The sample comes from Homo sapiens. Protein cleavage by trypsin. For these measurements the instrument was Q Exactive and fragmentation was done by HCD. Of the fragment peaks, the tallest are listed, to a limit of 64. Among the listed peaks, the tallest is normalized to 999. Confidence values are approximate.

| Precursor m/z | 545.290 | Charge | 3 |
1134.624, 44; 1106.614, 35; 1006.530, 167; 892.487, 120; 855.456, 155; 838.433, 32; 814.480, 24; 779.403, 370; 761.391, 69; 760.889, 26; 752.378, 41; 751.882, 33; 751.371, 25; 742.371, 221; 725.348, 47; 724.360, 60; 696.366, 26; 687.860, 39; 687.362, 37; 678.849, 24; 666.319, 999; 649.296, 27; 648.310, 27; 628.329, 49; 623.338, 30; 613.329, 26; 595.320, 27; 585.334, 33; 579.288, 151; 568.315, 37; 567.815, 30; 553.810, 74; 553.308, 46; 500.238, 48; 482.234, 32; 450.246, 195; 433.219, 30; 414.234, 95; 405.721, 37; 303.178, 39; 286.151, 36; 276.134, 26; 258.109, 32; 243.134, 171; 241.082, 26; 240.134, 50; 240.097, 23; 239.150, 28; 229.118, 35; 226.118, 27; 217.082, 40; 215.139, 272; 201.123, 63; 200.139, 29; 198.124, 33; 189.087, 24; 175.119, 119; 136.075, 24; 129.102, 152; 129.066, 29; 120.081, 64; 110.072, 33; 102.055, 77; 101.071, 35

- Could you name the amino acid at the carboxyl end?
  Arginine, symbol R.

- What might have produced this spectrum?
  LEEQKNILSEFQR
Estimated confidence: 0.99

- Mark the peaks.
  175.119: y1, 303.178: y2, 450.246: y3, 579.288: y4, 666.319: y5, 779.403: y6, 892.487: y7, 1006.530: y8, 1134.624: y9, 567.815: y9++, 696.366: y11++, 760.889: y12++, 243.134: b2, 500.238: b4, 628.329: b5, 742.371: b6, 855.456: b7, 286.151: y2-NH3, 433.219: y3-NH3, 648.310: y5-H2O, 649.296: y5-NH3, 761.391: y6-H2O, 623.338: y10-NH3++, 687.362: y11-H2O++, 687.860: y11-NH3++, 751.882: y12-H2O++, 752.378: y12-NH3++, 724.360: b6-H2O, 725.348: b6-NH3, 838.433: b7-NH3, 215.139: a2, 189.087: internal SE-CO, 201.123: internal LS, 217.082: internal SE, 240.097: internal EQ-H2O, 258.109: internal EQ, 276.134: internal FQ, 101.071: imm. Q, 102.055: imm. E, 120.081: imm. F, 568.315: y9++ 13C

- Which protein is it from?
  Dystrophin (DMD, P11532), residues 2206 to 2218.